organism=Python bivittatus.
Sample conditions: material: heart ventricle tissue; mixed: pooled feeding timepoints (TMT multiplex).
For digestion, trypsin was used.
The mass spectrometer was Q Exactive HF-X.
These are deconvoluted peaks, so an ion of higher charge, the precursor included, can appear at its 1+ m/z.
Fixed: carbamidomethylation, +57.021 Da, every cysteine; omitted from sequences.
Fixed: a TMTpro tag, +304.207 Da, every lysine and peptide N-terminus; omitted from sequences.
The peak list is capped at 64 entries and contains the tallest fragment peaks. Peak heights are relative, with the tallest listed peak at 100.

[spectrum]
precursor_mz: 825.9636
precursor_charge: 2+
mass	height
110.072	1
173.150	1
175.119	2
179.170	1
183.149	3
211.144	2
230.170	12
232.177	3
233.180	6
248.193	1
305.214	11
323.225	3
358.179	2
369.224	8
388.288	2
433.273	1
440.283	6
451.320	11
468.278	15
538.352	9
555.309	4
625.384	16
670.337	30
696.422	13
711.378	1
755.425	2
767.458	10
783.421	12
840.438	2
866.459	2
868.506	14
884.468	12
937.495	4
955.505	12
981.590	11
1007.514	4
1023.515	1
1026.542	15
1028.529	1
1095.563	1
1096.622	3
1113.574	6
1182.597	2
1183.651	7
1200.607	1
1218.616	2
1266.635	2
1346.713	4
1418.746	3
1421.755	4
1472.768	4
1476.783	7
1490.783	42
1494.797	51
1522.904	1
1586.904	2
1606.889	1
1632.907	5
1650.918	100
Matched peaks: 305.214 intact tag; 440.283 a1; 451.320 y1; 468.278 b1; 538.352 y2; 555.309 b2; 625.384 y3; 670.337 b3; 696.422 y4; 755.425 a4; 767.458 y5; 783.421 b4; 866.459 b5-H2O; 868.506 y6; 884.468 b5; 937.495 b6-H2O; 955.505 b6; 981.590 y7; 1026.542 b7; 1095.563 b8-H2O; 1096.622 y8; 1113.574 b8; 1182.597 b9-H2O; 1183.651 y9; 1200.607 b9; 1650.918 p
Possible peptides:
  YSDITAASSK: very strong
Mods: only the fixed ones
Theoretical neutral mass: 1649.9121 Da
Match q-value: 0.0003
Measured neutral mass: 1649.913 Da